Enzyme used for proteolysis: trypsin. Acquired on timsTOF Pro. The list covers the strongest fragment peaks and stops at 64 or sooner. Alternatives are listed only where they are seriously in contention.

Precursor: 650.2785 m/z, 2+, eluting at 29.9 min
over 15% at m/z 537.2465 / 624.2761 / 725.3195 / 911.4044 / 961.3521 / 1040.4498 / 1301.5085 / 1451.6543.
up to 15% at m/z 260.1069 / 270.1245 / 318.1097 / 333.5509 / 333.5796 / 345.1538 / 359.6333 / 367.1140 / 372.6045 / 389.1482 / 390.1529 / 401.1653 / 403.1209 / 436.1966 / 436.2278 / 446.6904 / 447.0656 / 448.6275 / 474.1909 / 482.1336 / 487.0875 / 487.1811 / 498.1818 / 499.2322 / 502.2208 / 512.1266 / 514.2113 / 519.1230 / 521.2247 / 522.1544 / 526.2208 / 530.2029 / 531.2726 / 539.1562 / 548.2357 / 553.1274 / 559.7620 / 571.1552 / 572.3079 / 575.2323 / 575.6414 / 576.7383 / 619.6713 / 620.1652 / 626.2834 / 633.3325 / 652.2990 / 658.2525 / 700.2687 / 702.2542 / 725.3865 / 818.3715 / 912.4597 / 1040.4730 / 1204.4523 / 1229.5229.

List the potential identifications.
1. AGMEWTSTC[Carbamidomethyl]TR (confidence 0.99)

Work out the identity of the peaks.
- 260.1069: b3+
- 318.1097: internal GME
- 389.1482: b4+
- 436.1966: y3+
- 537.2465: y4+
- 575.2323: b5+
- 624.2761: y5+
- 725.3195: y6+
- 911.4044: y7+
- 1040.4498: y8+

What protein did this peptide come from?
Dermatopontin (dpt, A0A8D0CV66, Sander lucioperca), residues 88 to 98.

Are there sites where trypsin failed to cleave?
No missed sites.

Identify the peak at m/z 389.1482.
Identity of m/z 389.1482: b4+ - the first 4 residues (AGME), charge 1+.